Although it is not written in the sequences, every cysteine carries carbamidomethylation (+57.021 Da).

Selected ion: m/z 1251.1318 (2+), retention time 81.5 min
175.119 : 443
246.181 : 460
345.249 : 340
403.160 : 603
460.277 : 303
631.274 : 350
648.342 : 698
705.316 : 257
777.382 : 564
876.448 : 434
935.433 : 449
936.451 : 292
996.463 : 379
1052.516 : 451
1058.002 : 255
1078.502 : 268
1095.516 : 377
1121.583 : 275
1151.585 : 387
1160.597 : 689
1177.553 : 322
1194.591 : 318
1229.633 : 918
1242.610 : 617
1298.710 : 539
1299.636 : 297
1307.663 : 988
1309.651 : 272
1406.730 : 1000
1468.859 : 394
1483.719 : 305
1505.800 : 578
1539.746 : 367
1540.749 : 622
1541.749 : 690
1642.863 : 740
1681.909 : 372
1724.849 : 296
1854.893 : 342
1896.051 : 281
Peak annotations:
* 246.181 = y_2
* 345.249 = y_3
* 460.277 = y_4
* 648.342 = y_6
* 777.382 = y_7
* 876.448 = y_8
* 1160.597 = y_11
* 1307.663 = y_12
* 1406.730 = y_13
* 1505.800 = y_14
* 1642.863 = y_15
* 403.160 = b_3
* 631.274 = b_5
* 996.463 = b_8
* 1095.516 = b_9
* 1194.591 = b_10
* 1078.502 = b_9-NH3
* 1177.553 = b_10-NH3
* 1242.610 = precursor-NH3++
Match: TDWLDGK(carb)HVVFGQVVEGMDVVK, 90%
PTMs: carbamylation on K7
Molecular formula: C112H173N29O34S
Bond coverage: 13 of 21
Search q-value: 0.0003
Stretches of unproven order: T1-W3, L4-D5, G6-K7, G12-V14, G17-M18, V21-K22

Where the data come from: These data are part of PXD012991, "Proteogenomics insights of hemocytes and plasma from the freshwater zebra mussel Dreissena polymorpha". Sample origin: Dreissena polymorpha. Proteins were proteolysed with trypsin. Measurements were performed with Q Exactive as the instrument.